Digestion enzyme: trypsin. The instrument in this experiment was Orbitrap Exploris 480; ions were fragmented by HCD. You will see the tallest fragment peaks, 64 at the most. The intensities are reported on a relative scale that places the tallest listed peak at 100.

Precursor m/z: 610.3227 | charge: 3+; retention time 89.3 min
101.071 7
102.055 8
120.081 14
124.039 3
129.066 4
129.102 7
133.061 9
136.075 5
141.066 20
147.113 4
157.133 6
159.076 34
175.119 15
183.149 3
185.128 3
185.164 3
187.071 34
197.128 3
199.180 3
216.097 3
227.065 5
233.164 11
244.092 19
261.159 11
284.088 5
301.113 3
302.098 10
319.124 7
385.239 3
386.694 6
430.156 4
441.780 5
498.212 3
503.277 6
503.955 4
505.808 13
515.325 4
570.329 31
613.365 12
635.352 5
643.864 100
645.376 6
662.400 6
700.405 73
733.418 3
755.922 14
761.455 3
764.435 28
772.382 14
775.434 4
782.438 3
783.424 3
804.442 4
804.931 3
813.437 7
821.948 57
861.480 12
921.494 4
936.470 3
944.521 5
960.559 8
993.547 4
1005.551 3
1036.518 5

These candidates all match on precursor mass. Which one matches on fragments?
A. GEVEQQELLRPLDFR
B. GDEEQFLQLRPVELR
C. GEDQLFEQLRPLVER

C. How many b and y ions match? 4 for A, 7 for B and 13 for C.

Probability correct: 99%
Annotated peaks: imm(Q) (101.071) | imm(E) (102.055) | imm(F) (120.081) | a2 (159.076) | y1 (175.119) | b2 (187.071) | DQ-28 internal (216.097) | LF-28 internal (233.164) | DQ internal (244.092) | LF internal (261.159) | b3-18 (284.088) | b3 (302.098) | y6^2 (385.239) | b4 (430.156) | y7^2 (441.780) | y8^2 (505.808) | y9^2 (570.329) | y5 (613.365) | y10-17^2 (635.352) | y10^2 (643.864) | y11^2 (700.405) | y12-17^2 (755.922) | y12^2 (764.435) | y13-17^2 (813.437) | y13^2 (821.948)